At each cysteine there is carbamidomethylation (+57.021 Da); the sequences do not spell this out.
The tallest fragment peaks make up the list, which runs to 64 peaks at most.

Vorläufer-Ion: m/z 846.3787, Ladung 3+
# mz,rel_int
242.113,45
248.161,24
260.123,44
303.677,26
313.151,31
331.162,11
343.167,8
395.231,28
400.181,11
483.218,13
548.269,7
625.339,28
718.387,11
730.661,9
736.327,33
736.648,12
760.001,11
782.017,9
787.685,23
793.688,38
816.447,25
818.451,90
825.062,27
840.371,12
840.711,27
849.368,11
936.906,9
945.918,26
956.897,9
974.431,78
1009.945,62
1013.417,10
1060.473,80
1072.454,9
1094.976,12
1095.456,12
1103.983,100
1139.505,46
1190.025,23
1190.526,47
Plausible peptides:
1) SATASTAGGHTSERCEHGDMVFTK (0.90)
Share of listed intensity explained: 71%
Backbone bonds with an ion: 10 of 23
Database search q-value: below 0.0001
Protein match: Type VI secretion system tube protein Hcp (hcp, A0A106IEA9)
Protein positions: 40-63
Precursor neutral mass: 2536.114 Da
Matched peaks: 1103.983 y20++ | 1060.473 y19++ | 974.431 y17++ | 1009.945 y18++ | 1190.526 y22++ iso1 | 1139.505 y21++ | 242.113 b3-H2O+ | 260.123 b3+ | 793.688 y22+++ | 313.151 b4-H2O+ | 625.339 y5+ | 395.231 y3+ | 840.711 precursor-NH3+++ | 945.918 y16++ | 248.161 y2+ | 1190.025 y22++ | 840.371 precursor-H2O+++ | 1094.976 y20-H2O++ | 331.162 b4+ | 400.181 b5-H2O+ | 760.001 y21+++ | 1013.417 b20-H2O++ | 956.897 b19++ | 936.906 y16-H2O++

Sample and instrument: Species of origin: Burkholderia sp. H5.7(2011). Conditions of this sample: strain: SRS-46; genome: SAMN08567954; material: cells; treatment: uranyl nitrate; dose: 1000 µM uranium; time: 1 day; medium: 4 M medium with 0.04% yeast extract. The digest was prepared with trypsin. Measurements were performed with Q Exactive as the instrument.